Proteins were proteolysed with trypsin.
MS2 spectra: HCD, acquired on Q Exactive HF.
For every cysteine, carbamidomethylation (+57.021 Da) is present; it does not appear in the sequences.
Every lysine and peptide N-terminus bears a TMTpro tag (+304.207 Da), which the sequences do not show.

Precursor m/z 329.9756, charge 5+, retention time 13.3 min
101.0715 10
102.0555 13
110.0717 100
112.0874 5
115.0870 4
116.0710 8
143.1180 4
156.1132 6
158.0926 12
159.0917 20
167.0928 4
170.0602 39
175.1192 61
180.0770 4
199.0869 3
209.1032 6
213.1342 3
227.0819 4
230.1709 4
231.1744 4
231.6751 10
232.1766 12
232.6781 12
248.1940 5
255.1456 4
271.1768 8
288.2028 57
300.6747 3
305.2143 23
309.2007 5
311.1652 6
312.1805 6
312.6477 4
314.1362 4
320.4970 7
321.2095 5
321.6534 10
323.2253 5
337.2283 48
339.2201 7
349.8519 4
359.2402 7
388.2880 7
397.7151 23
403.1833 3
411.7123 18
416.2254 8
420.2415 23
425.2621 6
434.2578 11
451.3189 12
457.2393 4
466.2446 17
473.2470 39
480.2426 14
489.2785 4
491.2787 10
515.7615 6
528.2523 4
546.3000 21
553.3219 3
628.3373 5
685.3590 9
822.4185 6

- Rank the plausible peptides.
  - DAHGHHAQEALR, probability 0.99

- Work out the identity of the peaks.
  immonium H 110.0717; y1 175.1192; y2 288.2028; cleaved tag 305.2143; b1 420.2415; b5++ 411.7123; b6++ 480.2426; immonium E 102.0555; y1-NH3 158.0926; immonium Q 101.0715; b2 491.2787; b4 685.3590; y2-NH3 271.1768; b6+++ 320.4970; y3 359.2402; b7++ 515.7615; b5 822.4185; AH internal 209.1032; immonium R-NH3 112.0874; b3 628.3373; AHGH internal 403.1833

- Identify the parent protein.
  Large ribosomal subunit protein uL16z (RPL10A, Q93VT9), residues 142 to 153; it is shared, with other genes numbering 2.

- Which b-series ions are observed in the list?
  b1, b2, b3, b4, b5, b6 and b7.